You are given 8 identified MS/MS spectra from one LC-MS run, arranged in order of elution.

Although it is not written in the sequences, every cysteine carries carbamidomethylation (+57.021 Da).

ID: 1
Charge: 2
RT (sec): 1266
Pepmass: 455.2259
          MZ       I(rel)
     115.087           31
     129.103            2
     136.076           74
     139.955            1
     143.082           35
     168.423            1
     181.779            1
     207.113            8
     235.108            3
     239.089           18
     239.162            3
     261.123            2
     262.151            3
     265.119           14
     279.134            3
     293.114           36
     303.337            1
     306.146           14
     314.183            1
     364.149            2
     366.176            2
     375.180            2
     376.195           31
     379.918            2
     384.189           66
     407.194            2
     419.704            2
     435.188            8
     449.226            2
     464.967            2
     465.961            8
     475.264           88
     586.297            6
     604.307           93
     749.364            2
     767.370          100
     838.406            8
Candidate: AAYEVNSR [high]
Error: +2.3 ppm; Share of listed intensity explained: 93%; Bond coverage: 6 of 7; Order not fixed by the main ion series: S7-R8
Ion assignments:
y2+ 262.151
y3+ 376.195
y4+ 475.264
y5+ 604.307
y6+ 767.370
y6++ 384.189
y7+ 838.406
y7++ 419.704
b2+ 143.082
b3+ 306.146
b4+ 435.188
y5-H2O+ 586.297
y6-H2O+ 749.364
y6-H2O++ 375.180
a2+ 115.087
a4+ 407.194
int(AY-CO) 207.113
int(AY) 235.108
int(YE-CO) 265.119
int(YE) 293.114
int(AYE) 364.149
imm Y 136.076

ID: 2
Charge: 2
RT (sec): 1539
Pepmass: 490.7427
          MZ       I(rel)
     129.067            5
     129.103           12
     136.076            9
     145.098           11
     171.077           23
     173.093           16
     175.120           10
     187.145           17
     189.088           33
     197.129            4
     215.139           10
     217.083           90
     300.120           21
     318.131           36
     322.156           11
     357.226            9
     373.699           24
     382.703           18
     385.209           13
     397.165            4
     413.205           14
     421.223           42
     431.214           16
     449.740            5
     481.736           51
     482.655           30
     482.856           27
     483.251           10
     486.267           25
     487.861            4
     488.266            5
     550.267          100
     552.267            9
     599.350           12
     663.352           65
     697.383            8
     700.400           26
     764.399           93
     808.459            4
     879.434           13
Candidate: TDTLEVM[Oxidation]R [high]
Error: +6.5 ppm; Share of listed intensity explained: 79%; Bond coverage: 7 of 7; Order not fixed by the main ion series: none
Ion assignments:
y1+ 175.120
y2+ 322.156
y3+ 421.223
y4+ 550.267
y5+ 663.352
y6+ 764.399
y6++ 382.703
y7+ 879.434
b2+ 217.083
b3+ 318.131
b4+ 431.214
y3-CH4SO+ 357.226
y4-CH4SO+ 486.267
y5-CH4SO+ 599.350
y6-CH4SO+ 700.400
y6-H2O++ 373.699
b3-H2O+ 300.120
b4-H2O+ 413.205
a2+ 189.088
parent-H2O++ 481.736
int(TL-CO) 187.145
int(TL-H2O) 197.129
int(TL) 215.139

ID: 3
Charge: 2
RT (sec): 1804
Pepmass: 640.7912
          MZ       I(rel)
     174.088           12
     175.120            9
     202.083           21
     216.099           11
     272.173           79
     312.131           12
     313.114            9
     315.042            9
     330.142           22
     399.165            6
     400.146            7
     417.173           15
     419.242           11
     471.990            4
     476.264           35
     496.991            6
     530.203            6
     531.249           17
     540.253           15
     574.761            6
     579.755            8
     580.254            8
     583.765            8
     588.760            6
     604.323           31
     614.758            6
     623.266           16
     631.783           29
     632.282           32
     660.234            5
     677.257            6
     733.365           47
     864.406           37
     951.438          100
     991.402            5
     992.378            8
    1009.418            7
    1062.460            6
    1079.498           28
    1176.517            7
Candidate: NSQSMEQGFPR [high]
Error: +4.9 ppm; Share of listed intensity explained: 88%; Bond coverage: 10 of 10; Order not fixed by the main ion series: none
Ion assignments:
y1+ 175.120
y2+ 272.173
y3+ 419.242
y4+ 476.264
y5+ 604.323
y6+ 733.365
y7+ 864.406
y8+ 951.438
y9+ 1079.498
y9++ 540.253
y10++ 583.765
b2+ 202.083
b3+ 330.142
b4+ 417.173
b6+ 677.257
y9-H2O++ 531.249
y10-H2O++ 574.761
b3-H2O+ 312.131
b3-NH3+ 313.114
b4-H2O+ 399.165
b4-NH3+ 400.146
b5-H2O+ 530.203
b6-NH3+ 660.234
b9-H2O+ 991.402
b9-NH3+ 992.378
a2+ 174.088
parent-H2O++ 631.783
parent-NH3++ 632.282
int(SQ) 216.099

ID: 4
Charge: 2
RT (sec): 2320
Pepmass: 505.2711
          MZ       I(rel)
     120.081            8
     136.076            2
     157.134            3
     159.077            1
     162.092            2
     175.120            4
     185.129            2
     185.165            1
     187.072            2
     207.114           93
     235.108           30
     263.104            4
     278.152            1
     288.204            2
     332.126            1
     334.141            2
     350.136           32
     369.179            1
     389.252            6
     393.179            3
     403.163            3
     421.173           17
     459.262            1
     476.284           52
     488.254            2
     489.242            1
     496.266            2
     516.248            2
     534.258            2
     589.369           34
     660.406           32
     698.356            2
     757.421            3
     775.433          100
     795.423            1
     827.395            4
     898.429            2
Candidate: SFDAISTLR [high]
Error: +3.6 ppm; Share of listed intensity explained: 96%; Bond coverage: 7 of 8; Order not fixed by the main ion series: S1-F2
Ion assignments:
y1+ 175.120
y2+ 288.204
y3+ 389.252
y4+ 476.284
y5+ 589.369
y6+ 660.406
y7+ 775.433
b2+ 235.108
b3+ 350.136
b4+ 421.173
b5+ 534.258
y4-NH3+ 459.262
y7-H2O+ 757.421
b3-H2O+ 332.126
b4-H2O+ 403.163
b5-H2O+ 516.248
a2+ 207.114
a4+ 393.179
parent-H2O++ 496.266
int(AI-CO) 157.134
int(DA-CO) 159.077
int(AI) 185.129
int(DA) 187.072
int(FD) 263.104
int(FDA) 334.141
imm F 120.081

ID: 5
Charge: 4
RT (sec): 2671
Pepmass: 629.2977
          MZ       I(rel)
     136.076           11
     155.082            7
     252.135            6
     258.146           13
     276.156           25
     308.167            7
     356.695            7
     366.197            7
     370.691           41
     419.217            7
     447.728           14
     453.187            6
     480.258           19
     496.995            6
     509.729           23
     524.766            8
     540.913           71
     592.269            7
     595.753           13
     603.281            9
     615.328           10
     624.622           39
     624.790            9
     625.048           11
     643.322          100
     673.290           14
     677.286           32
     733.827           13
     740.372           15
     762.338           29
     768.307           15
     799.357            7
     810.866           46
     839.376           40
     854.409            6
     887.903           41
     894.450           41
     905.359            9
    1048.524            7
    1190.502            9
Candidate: SLAHAYPPGPGLYGDIHFDDDEK [high]
Error: +4.7 ppm; Share of listed intensity explained: 92%; Bond coverage: 13 of 22; Order not fixed by the main ion series: S1-A5, G14-D15, F18-D21, E22-K23
Ion assignments:
y2+ 276.156
y6+ 768.307
y7+ 905.359
y7++ 453.187
y8++ 509.729
y10+ 1190.502
y10++ 595.753
y11++ 677.286
y12++ 733.827
y13++ 762.338
y14++ 810.866
y14+++ 540.913
y15++ 839.376
y16++ 887.903
y16+++ 592.269
y17+++ 624.622
b5+ 480.258
b6+ 643.322
b7+ 740.372
b7++ 370.691
b8++ 419.217
b9+ 894.450
b9++ 447.728
b11+ 1048.524
b11++ 524.766
y2-H2O+ 258.146
a6+ 615.328
parent-H2O++++ 624.790
int(PG) 155.082
int(PPG) 252.135
int(PGLYGD) 603.281
imm Y 136.076

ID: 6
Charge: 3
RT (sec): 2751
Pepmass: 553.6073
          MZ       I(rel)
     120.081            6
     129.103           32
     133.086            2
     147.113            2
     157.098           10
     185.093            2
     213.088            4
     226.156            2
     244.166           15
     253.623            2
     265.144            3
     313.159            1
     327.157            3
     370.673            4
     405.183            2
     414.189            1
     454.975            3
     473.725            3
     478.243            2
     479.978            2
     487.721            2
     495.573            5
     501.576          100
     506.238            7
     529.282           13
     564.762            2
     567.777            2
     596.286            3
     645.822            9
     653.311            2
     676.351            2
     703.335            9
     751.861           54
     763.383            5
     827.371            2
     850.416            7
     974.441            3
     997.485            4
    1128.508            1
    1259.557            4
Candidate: GVPDVGHFSSFPGMPK [high]
Error: +4.7 ppm; Share of listed intensity explained: 87%; Bond coverage: 12 of 15; Order not fixed by the main ion series: G1-V2, P12-M14
Ion assignments:
y1+ 147.113
y2+ 244.166
y5+ 529.282
y5++ 265.144
y6+ 676.351
y7+ 763.383
y8+ 850.416
y9+ 997.485
y10++ 567.777
y11++ 596.286
y12++ 645.822
y13++ 703.335
y14++ 751.861
y14+++ 501.576
b2+ 157.098
a2+ 129.103
a3+ 226.156
int(PD-CO) 185.093
int(PD) 213.088
int(PDVGH) 506.238
int(PDVGHF) 653.311
imm F 120.081

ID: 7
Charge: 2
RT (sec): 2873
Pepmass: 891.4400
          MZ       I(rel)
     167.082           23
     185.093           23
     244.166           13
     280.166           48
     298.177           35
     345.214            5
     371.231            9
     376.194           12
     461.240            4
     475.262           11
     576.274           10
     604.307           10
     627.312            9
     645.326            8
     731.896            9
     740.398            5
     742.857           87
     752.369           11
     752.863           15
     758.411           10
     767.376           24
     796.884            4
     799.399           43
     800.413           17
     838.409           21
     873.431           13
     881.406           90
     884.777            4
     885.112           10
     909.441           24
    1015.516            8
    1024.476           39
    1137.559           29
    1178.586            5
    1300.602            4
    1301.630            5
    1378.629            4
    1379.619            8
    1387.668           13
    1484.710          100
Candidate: PSLPSYLDAAYEVNSR [high]
Error: +1.3 ppm; Share of listed intensity explained: 74%; Bond coverage: 12 of 15; Order not fixed by the main ion series: P1-S2, N14-R16
Ion assignments:
y3+ 376.194
y4+ 475.262
y5+ 604.307
y6+ 767.376
y7+ 838.409
y8+ 909.441
y9+ 1024.476
y10+ 1137.559
y11+ 1300.602
y12+ 1387.668
y13+ 1484.710
y13++ 742.857
y14++ 799.399
b2+ 185.093
b3+ 298.177
b6+ 645.326
b7+ 758.411
b8+ 873.431
b10+ 1015.516
b11+ 1178.586
b2-H2O+ 167.082
b3-H2O+ 280.166
b6-H2O+ 627.312
b7-H2O+ 740.398
int(LPSY) 461.240

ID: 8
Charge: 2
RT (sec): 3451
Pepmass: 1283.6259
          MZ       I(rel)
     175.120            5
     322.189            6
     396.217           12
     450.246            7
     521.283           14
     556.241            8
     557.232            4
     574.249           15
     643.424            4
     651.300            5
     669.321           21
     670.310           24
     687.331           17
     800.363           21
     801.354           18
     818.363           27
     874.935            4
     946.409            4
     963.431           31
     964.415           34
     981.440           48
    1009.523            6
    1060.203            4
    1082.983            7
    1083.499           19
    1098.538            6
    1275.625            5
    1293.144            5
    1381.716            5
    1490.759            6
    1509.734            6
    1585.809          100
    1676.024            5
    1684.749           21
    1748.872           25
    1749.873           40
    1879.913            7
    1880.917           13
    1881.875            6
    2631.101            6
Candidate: SANTEALMYPLYNSFTELAQFR [fairly high]
Error: +6.3 ppm; Share of listed intensity explained: 81%; Bond coverage: 8 of 21; Order not fixed by the main ion series: S1-A6, P10-L18
Ion assignments:
y1+ 175.120
y2+ 322.189
y3+ 450.246
y4+ 521.283
y13+ 1585.809
y14+ 1748.872
y14++ 874.935
y15+ 1879.913
b6+ 574.249
b7+ 687.331
b8+ 818.363
b9+ 981.440
b6-H2O+ 556.241
b7-H2O+ 669.321
b7-NH3+ 670.310
b8-H2O+ 800.363
b8-NH3+ 801.354
b9-H2O+ 963.431
b9-NH3+ 964.415
b15-H2O+ 1684.749
y14+ iso1 1749.873
y15+ iso1 1880.917

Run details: Organism: Homo sapiens. Fragmentation = HCD.